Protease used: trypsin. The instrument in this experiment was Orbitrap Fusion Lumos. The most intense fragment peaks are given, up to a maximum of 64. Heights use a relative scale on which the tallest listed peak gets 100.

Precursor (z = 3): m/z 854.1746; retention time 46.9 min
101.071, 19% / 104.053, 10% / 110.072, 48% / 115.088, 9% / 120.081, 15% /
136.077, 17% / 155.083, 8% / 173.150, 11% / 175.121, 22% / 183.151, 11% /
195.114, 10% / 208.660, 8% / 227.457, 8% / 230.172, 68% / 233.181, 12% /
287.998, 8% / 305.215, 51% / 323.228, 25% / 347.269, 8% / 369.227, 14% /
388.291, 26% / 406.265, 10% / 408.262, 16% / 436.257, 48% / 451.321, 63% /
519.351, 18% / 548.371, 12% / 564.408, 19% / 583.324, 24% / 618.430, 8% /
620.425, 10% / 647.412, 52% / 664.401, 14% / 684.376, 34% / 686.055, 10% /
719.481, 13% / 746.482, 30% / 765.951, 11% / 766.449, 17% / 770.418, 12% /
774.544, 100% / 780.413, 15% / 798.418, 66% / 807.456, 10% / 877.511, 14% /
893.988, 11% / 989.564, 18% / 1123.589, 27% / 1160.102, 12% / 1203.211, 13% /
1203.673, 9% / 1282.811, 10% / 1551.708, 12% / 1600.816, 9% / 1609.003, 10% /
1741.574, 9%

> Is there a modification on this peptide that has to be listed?
Yes - a TMTpro tag on the N-terminus, a TMTpro tag on K11 and a TMTpro tag on K15.

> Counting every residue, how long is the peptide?
It contains 15 residues.

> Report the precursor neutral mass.
The value is 2559.502 Da, the product of (m/z − 1.00728) and 3.

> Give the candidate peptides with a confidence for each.
(tmtpro)-MFTNPLDSSGK(tmtpro)PLLK(tmtpro)
Assignment confidence: firm
Lower-ranked matches: n/a

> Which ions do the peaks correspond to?
mz,ion
451.321,y1 +K(tmtpro)
564.408,y2 +L
774.544,y4 +PL
719.481,y8^2+
436.257,b1 +(tmtpro)-M
583.324,b2 +F
684.376,b3 +T
798.418,b4 +N
1123.589,b7 +PLD
893.988,b11^2+
780.413,b4-H2O
408.262,a1
770.418,a4
664.401,int SSGK(tmtpro)
104.053,Imm-M
120.081,Imm-F
305.215,whole tag

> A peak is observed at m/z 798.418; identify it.
m/z 798.418 is assigned as b4, that is, the first 4 residues (MFTN), charge 1+.

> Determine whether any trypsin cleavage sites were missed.
No.

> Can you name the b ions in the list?
b1, b2, b3, b4, b7 and b11.

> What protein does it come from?
Cap-specific mRNA (nucleoside-2'-O-)-methyltransferase 1 (Cmtr1, Q9DBC3), residues 249 to 263.